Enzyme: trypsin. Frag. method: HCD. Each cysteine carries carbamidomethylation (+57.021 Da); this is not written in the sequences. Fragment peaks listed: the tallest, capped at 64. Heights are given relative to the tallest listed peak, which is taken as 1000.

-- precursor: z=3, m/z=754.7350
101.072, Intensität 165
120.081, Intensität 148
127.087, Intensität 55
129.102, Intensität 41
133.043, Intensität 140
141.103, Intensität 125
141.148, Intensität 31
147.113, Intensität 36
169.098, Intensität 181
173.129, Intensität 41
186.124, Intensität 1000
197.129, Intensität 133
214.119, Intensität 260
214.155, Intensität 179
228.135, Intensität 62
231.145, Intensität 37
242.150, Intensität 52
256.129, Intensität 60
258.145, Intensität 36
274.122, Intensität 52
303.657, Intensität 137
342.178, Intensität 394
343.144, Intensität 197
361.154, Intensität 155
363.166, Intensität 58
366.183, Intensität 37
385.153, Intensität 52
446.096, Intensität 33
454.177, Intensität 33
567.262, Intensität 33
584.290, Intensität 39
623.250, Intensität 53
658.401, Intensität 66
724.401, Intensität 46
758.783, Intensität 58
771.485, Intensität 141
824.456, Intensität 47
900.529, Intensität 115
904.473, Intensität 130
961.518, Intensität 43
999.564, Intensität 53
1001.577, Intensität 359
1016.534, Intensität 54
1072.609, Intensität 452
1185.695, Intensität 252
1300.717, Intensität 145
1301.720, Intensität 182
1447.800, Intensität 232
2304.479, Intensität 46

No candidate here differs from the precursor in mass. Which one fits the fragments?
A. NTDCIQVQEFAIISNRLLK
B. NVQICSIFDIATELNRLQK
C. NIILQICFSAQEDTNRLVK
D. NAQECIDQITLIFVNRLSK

Best fit: B
Matched b and y ion counts: 1 for A, 14 for B, 2 for C and 1 for D.

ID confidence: 99%
Matched peaks:
186.124  a2
1072.609  y9
342.178  b3
1001.577  y8
214.119  b2
1185.695  y10
1447.800  y12
343.144  int ICS-18
1301.720  y11 M+1
214.155  int QI-28
101.072  immonium Q
361.154  int ICS
120.081  immonium F
1300.717  y11
771.485  y6
133.043  immonium C(cam)
904.473  y15^2
900.529  y7
658.401  y5
228.135  int VQ
1016.534  y17-17^2
242.150  int QI
274.122  int IC
824.456  y14^2
724.401  y12^2
129.102  y1-18
147.113  y1
258.145  y2-17